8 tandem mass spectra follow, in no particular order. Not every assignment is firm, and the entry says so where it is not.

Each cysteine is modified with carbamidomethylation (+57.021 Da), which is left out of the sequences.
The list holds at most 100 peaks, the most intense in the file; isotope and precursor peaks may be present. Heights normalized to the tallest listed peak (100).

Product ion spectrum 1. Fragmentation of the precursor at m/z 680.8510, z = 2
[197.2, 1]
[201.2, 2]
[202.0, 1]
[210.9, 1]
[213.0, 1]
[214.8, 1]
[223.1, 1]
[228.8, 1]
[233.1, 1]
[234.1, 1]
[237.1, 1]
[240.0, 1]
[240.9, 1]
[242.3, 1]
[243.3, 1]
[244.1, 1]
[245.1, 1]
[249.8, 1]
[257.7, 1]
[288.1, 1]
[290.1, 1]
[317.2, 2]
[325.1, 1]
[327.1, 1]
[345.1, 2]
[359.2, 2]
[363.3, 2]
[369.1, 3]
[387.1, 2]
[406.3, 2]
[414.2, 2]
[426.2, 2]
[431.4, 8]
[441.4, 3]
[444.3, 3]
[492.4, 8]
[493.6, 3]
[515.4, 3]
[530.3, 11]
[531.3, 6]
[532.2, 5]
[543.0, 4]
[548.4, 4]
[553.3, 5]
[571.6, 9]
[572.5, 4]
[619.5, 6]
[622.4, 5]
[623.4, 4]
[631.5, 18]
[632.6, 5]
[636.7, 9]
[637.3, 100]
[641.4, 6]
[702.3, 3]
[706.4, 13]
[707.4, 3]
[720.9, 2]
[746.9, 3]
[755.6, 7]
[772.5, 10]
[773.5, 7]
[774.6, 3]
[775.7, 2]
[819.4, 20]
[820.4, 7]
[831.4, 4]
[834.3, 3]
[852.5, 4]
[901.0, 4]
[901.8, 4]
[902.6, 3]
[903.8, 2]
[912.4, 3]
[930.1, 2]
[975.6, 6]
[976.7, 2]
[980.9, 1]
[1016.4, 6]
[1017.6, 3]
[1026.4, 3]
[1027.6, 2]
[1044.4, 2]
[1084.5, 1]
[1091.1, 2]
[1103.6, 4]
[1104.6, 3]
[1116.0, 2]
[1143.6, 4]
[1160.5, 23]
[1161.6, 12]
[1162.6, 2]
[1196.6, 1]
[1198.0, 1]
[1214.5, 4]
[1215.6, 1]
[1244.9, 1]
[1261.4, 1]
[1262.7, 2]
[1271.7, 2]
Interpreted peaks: [(431.4, "y4"), (530.3, "y5 +V"), (772.5, "y7 +IE"), (1103.6, "y10 +SDQ[Deamidated]"), (1160.5, "y11 +G"), (631.5, "y12^2+ +T"), (345.1, "b4"), (702.3, "b7 +DQ[Deamidated]I"), (831.4, "b8 +E"), (1214.5, "b12"), (641.4, "y6-H2O"), (1143.6, "y11-NH3"), (912.4, "b9-H2O"), (1026.4, "b10-H2O"), (1027.6, "b10-H2O isotope"), (1104.6, "y10 isotope"), (1161.6, "y11 isotope"), (1215.6, "b12 isotope")]
Putative IDs:
  VTGSDQ[Deamidated]IEVNGLK, high, 95%
Modified residues: deamidation on Q6; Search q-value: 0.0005; From protein: Ribosomal large subunit pseudouridine synthase B (rluB, P35159); Location: 42-54

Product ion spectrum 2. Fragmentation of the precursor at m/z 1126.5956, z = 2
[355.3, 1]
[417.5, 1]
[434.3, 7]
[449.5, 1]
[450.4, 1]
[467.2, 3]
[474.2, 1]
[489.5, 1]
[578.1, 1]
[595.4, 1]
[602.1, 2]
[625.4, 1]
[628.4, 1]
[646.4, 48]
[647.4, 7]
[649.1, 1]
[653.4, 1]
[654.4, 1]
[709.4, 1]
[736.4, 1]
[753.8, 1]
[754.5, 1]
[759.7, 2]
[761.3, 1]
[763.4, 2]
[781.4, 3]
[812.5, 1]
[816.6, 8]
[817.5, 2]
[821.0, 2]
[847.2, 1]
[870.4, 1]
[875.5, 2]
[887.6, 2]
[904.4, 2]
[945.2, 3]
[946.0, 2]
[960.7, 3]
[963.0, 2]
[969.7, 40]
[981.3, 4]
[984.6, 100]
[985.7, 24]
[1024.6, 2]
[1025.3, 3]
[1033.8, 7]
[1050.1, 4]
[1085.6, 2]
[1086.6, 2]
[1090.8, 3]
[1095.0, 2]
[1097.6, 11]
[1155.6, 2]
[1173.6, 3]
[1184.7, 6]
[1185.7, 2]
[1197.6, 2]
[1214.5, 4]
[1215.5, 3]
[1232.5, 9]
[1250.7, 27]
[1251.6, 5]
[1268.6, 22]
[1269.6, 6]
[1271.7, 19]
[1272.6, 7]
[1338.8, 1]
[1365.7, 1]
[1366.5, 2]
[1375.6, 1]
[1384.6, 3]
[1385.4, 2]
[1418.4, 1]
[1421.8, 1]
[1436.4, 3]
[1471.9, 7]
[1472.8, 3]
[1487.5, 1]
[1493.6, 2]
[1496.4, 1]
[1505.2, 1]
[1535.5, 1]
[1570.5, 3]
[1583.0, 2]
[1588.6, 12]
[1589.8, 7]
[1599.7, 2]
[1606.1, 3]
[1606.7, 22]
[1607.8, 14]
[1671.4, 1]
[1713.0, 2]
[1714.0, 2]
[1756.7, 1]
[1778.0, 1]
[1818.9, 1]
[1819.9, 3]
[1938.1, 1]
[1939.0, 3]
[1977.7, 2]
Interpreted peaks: [(434.3, "y4"), (646.4, "y6 +PD"), (816.6, "y8 +GI"), (887.6, "y9 +A"), (984.6, "y10 +P"), (1097.6, "y11 +L"), (1184.7, "y12 +S"), (1271.7, "y13 +S"), (1471.9, "y15 +SI"), (969.7, "y19^2+"), (1033.8, "y20^2+ +Q"), (781.4, "b7"), (1268.6, "b12"), (1606.7, "b16"), (960.7, "y19-H2O^2+"), (1024.6, "y20-H2O^2+"), (1250.7, "b12-H2O"), (647.4, "y6 isotope"), (817.5, "y8 isotope"), (985.7, "y10 isotope"), (1185.7, "y12 isotope"), (1269.6, "b12 isotope"), (1272.6, "y13 isotope"), (1472.8, "y15 isotope"), (1607.8, "b16 isotope")]
Putative IDs:
  SVQPQLQSISSLPAGIPDGTTR, very high, 99%
Modified residues: none; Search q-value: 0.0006; From protein: Repressor Rok (rok, O34857); Location: 84-105; Peptide ends: one end was not made by the enzyme

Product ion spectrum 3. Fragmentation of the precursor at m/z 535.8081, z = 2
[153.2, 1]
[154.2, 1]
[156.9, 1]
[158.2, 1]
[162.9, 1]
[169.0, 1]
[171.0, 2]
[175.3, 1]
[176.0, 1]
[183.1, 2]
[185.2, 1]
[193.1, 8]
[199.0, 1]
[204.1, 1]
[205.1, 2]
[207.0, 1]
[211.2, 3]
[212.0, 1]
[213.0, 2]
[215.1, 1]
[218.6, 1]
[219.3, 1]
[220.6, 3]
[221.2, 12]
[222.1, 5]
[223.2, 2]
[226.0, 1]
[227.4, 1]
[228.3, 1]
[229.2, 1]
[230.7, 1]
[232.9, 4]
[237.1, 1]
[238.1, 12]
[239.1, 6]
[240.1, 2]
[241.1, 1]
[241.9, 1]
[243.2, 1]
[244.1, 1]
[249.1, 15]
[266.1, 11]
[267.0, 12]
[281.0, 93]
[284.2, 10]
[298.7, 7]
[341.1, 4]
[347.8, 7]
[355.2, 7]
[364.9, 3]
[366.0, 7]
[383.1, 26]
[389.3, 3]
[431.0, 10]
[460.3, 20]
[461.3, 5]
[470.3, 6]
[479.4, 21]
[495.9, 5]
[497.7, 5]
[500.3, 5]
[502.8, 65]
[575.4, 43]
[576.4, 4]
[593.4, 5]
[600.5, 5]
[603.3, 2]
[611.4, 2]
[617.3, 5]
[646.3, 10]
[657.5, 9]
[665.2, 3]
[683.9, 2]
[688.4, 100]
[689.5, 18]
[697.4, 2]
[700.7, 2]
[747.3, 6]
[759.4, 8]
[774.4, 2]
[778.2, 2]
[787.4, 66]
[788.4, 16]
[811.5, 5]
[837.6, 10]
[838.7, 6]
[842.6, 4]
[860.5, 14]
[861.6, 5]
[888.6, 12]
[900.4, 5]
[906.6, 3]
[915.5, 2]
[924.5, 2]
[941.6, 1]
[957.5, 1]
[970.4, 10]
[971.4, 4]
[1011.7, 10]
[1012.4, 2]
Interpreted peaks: [(389.3, "y3 +IEK"), (460.3, "y4 +A"), (575.4, "y5 +D"), (688.4, "y6 +L"), (787.4, "y7 +V"), (284.2, "b2 +[Acetyl]-QL"), (383.1, "b3 +V"), (266.1, "b2-H2O"), (267.0, "b2-NH3"), (479.4, "b4-NH3"), (593.4, "b5-H2O"), (665.2, "b6-NH3"), (906.6, "b8-H2O"), (355.2, "a3"), (461.3, "y4 isotope"), (576.4, "y5 isotope"), (689.5, "y6 isotope"), (788.4, "y7 isotope")]
Putative IDs:
  [Acetyl]-QLVLDAIEK, low, 60%
  something unlisted, low, 40%

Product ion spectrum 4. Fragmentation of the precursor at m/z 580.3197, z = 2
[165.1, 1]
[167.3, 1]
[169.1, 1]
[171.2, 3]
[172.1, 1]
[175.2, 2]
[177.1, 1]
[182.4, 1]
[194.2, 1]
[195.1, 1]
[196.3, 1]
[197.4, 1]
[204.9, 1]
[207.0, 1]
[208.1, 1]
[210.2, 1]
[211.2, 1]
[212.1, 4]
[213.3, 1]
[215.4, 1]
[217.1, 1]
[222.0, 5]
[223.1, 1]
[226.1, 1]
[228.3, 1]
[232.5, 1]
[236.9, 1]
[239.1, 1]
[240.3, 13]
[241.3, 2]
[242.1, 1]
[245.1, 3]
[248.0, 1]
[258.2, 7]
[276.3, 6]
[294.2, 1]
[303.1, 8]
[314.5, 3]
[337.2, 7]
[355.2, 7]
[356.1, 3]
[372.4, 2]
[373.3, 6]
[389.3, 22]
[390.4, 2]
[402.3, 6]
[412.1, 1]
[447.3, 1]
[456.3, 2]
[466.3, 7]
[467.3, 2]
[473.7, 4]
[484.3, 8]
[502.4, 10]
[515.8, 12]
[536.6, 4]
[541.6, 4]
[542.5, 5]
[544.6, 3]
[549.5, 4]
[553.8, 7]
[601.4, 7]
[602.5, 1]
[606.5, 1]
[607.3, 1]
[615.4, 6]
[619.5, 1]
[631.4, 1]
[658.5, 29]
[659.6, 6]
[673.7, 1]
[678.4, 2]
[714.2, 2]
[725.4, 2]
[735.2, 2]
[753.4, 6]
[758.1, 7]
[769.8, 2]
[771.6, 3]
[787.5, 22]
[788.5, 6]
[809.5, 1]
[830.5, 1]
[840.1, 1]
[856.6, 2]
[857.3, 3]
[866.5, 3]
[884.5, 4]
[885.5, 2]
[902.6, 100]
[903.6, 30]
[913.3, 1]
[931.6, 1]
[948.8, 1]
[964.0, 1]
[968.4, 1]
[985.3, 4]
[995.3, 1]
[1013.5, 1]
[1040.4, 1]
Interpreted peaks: [(276.3, "y2 +TR"), (389.3, "y3 +L"), (502.4, "y4 +I"), (658.5, "y6 +VG"), (787.5, "y7 +E"), (902.6, "y8 +D"), (515.8, "y9^2+ +K"), (373.3, "b3 +[Acetyl]-SKD"), (601.4, "b5 +EV"), (771.6, "b7 +GI"), (240.3, "b2-H2O"), (355.2, "b3-H2O"), (753.4, "b7-H2O"), (866.5, "b8-H2O"), (390.4, "y3 isotope"), (602.5, "b5 isotope"), (659.6, "y6 isotope"), (788.5, "y7 isotope"), (903.6, "y8 isotope")]
Putative IDs:
  [Acetyl]-SKDEVGILTR, high, 90%
Modified residues: acetylation on the N-terminus; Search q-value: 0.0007; From protein: Methyl-accepting chemotaxis protein McpC (mcpC, P54576); Location: 327-336

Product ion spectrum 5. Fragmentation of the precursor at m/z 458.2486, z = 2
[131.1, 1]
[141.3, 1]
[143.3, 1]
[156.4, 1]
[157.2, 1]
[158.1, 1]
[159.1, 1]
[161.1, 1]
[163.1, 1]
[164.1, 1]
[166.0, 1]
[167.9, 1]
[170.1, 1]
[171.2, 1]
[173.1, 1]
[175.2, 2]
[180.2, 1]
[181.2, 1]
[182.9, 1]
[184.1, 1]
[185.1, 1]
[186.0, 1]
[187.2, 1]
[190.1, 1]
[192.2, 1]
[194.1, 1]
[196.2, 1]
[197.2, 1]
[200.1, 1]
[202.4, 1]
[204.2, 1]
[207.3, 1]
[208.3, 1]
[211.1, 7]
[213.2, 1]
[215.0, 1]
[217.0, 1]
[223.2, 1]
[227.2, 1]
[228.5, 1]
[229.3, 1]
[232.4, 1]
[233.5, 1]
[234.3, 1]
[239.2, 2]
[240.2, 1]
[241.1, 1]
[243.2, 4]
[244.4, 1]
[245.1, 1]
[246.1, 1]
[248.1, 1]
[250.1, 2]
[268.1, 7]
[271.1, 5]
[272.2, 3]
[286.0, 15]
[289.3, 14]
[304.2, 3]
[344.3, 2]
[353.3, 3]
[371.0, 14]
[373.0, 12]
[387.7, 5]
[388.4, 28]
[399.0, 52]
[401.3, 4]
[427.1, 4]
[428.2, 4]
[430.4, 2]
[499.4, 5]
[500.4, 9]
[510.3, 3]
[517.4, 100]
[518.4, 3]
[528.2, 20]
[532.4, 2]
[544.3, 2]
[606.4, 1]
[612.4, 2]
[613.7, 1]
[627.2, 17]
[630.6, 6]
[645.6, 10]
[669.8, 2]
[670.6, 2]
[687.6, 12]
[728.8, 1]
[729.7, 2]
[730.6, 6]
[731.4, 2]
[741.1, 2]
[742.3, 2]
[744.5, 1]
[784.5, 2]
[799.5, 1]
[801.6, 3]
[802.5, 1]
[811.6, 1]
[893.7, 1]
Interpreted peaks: [(289.3, "y2 +NR"), (388.4, "y3 +V"), (517.4, "y4 +E"), (630.6, "y5 +I"), (687.6, "y6 +G"), (344.3, "y6^2+"), (286.0, "b3 +[Formyl]-LSG"), (399.0, "b4 +I"), (528.2, "b5 +E"), (627.2, "b6 +V"), (499.4, "y4-H2O"), (670.6, "y6-NH3"), (211.1, "b2-H2O"), (268.1, "b3-H2O"), (510.3, "b5-H2O"), (500.4, "y4-NH3 or a5"), (518.4, "y4 isotope")]
Putative IDs:
  [Formyl]-LSGIEVNR, high, 90%
Modified residues: formylation on the N-terminus; From protein: Large ribosomal subunit protein bL20 (rplT, P55873); Location: 85-92

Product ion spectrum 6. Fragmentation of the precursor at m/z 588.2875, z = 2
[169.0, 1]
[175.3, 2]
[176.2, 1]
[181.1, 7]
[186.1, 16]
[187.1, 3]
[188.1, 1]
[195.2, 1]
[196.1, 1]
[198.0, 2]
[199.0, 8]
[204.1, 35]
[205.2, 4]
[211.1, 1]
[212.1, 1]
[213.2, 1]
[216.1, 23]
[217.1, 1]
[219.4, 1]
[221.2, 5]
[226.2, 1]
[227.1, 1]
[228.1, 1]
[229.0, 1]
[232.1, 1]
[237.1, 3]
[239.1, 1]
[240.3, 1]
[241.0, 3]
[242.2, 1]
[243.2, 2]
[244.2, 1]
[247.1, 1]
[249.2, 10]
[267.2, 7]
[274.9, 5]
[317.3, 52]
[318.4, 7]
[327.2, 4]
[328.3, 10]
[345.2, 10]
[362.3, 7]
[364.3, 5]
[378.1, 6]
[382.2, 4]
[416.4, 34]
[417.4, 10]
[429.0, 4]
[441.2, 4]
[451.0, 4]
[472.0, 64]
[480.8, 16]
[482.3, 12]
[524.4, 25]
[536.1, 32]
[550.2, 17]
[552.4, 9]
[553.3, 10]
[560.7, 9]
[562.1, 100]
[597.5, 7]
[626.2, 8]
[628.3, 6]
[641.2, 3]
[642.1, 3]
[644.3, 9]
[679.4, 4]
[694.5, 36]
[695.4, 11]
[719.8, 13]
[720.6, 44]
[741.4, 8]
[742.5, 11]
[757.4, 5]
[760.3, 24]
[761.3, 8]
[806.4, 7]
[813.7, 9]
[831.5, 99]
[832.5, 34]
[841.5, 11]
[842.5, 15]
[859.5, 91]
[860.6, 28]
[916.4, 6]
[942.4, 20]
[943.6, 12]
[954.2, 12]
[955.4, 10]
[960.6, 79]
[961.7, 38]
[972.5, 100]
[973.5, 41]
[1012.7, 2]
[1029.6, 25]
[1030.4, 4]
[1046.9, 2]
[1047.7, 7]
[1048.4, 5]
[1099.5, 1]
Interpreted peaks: [(204.1, "y2 +GK"), (416.4, "y4 +VI"), (694.5, "y6 +DY"), (831.5, "y7 +H"), (960.6, "y8 +Q[Deamidated]"), (480.8, "y8^2+"), (216.1, "b2 +SQ"), (345.2, "b3 +Q[Deamidated]"), (482.3, "b4 +H"), (760.3, "b6 +DY"), (859.5, "b7 +V"), (972.5, "b8 +I"), (1029.6, "b9 +G"), (199.0, "b2-NH3"), (327.2, "b3-H2O"), (328.3, "b3-NH3"), (841.5, "b7-H2O"), (317.3, "y3 or a3"), (417.4, "y4 isotope"), (695.4, "y6 isotope"), (761.3, "b6 isotope"), (832.5, "y7 isotope"), (860.6, "b7 isotope"), (961.7, "y8 isotope"), (973.5, "b8 isotope"), (1030.4, "b9 isotope")]
Putative IDs:
  SQQ[Deamidated]HDYVIGK, very high, 99%
Modified residues: deamidation on Q3; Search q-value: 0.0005; From protein: Putative TrmH family tRNA/rRNA methyltransferase YacO (yacO, Q06753); Location: 2-11

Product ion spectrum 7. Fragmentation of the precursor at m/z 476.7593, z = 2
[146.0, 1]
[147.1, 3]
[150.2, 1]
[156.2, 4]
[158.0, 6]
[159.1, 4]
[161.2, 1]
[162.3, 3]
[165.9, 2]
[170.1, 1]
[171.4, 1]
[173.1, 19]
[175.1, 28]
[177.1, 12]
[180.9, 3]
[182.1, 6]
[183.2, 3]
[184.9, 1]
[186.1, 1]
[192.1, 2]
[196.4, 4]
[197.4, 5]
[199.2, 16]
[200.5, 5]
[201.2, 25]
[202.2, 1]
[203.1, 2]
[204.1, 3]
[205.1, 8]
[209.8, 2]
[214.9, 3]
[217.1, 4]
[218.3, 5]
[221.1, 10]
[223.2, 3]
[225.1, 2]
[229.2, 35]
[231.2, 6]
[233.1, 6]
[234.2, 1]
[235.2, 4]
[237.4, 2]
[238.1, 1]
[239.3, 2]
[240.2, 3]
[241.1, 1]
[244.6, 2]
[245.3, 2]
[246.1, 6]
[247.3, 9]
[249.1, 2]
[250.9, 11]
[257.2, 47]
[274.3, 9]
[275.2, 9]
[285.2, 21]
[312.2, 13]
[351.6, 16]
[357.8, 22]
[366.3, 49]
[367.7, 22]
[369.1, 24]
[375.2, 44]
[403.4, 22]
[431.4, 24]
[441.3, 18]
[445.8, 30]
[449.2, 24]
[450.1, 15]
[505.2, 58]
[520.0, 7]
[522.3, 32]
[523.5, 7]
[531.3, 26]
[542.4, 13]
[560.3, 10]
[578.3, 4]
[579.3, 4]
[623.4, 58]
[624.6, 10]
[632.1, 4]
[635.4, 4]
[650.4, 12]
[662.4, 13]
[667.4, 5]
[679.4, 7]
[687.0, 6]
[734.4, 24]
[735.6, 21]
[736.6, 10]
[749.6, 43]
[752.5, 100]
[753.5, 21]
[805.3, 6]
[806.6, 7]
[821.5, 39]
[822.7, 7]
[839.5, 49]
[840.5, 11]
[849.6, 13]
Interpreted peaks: [(175.1, "y1 +R"), (274.3, "y2 +V"), (375.2, "y3 +T"), (522.3, "y4 +F"), (623.4, "y5 +T"), (752.5, "y6 +E"), (839.5, "y7 +S"), (201.2, "b2 +IS"), (431.4, "b4 +ET"), (578.3, "b5 +F"), (679.4, "b6 +T"), (734.4, "y6-H2O"), (312.2, "b3-H2O"), (560.3, "b5-H2O"), (523.5, "y4 isotope"), (624.6, "y5 isotope"), (753.5, "y6 isotope"), (840.5, "y7 isotope")]
Putative IDs:
  ISETFTVR, very high, 99%
Modified residues: none; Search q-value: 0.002; From protein: Large ribosomal subunit protein bL19 (rplS, O31742); Location: 55-62; Peptide ends: one end was not made by the enzyme

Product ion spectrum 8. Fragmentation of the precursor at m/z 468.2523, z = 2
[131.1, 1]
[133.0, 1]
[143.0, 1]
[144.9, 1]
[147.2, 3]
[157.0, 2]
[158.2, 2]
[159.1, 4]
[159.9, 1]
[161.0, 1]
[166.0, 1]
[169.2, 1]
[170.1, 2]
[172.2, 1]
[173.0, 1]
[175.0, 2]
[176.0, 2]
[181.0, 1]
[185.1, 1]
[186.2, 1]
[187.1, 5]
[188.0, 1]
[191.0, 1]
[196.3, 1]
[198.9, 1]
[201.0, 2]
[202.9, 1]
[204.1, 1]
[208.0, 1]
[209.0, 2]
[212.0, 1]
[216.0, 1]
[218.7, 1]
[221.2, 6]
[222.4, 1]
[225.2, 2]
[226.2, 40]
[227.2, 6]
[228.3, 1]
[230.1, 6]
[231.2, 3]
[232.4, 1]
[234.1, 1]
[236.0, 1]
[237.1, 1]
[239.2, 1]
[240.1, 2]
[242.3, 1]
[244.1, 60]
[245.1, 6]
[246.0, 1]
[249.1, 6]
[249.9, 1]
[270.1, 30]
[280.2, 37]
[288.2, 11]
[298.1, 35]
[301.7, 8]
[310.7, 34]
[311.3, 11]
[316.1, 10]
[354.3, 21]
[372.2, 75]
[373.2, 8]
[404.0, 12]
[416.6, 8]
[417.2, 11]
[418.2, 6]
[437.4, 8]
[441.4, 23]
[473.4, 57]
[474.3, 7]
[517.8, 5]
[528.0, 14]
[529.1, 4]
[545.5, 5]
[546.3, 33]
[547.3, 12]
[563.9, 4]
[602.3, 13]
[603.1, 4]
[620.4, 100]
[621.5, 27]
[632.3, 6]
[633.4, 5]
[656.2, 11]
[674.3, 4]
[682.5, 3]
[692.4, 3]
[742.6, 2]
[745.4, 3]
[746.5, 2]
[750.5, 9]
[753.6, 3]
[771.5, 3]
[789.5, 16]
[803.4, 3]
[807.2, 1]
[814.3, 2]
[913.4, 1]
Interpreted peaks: [(147.2, "y1 +K"), (244.1, "y2 +P"), (372.2, "y3 +K"), (473.4, "y4 +T"), (620.4, "y5 +F"), (310.7, "y5^2+"), (404.0, "y6^2+ +W"), (316.1, "b2 +EW"), (692.4, "b5 +FTK"), (226.2, "y2-H2O"), (354.3, "y3-H2O"), (602.3, "y5-H2O"), (301.7, "y5-H2O^2+"), (298.1, "b2-H2O"), (546.3, "b4-H2O"), (674.3, "b5-H2O"), (288.2, "a2"), (789.5, "b6 or y6-NH3"), (159.1, "imm(W)"), (373.2, "y3 isotope"), (474.3, "y4 isotope"), (547.3, "b4-H2O isotope"), (603.1, "y5-H2O isotope"), (621.5, "y5 isotope")]
Putative IDs:
  EWFTKPK, very high, 99%
Modified residues: none; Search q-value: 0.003; From protein: Ribonuclease R (rnr, O32231); Location: 753-759; Peptide ends: one end was not made by the enzyme

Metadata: Sample origin: Bacillus subtilis subsp. subtilis str. 168. Proteins were cut into peptides with trypsin. Instrument used: Q Exactive Plus. The fragment scans are low resolution (about ±0.5 m/z).